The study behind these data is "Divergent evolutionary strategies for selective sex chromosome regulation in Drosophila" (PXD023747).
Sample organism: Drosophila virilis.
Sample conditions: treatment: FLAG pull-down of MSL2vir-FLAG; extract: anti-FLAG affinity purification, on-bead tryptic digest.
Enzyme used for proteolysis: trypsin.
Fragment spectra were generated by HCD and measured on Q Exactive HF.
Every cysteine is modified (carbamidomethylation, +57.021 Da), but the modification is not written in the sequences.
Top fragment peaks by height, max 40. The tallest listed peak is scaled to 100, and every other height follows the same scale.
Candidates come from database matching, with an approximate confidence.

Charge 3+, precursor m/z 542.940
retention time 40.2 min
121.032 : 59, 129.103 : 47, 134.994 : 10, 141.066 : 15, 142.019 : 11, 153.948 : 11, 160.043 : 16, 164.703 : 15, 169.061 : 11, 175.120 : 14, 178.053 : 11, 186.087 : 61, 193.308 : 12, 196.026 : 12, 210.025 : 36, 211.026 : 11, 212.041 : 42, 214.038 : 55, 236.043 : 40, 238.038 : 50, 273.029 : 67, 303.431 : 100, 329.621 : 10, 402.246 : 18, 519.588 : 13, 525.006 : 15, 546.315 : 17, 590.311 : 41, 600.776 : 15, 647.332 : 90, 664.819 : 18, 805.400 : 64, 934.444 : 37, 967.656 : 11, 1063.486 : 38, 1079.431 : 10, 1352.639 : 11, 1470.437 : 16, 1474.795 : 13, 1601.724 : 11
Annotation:
ion	m/z
y1	175.120
y3	402.246
y5	590.311
y6	647.332
y8	805.400
y9	934.444
y10	1063.486
y11++	600.776
y12++	664.819
b2	186.087
b2-NH3	169.061
b5-H2O	546.315
Candidate: ANIKHEEGTGGMQVR (confident)
PTMs: none
Molecular formula: C66H111N23O23S
Calculated mass: 1625.7944 Da
Matched intensity: 37%
Bond coverage: 10 of 14
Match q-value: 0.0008
Neutral mass: 1625.798 Da
Stretches of unproven order: A1-N2, G8-T9, G11-M12, Q13-V14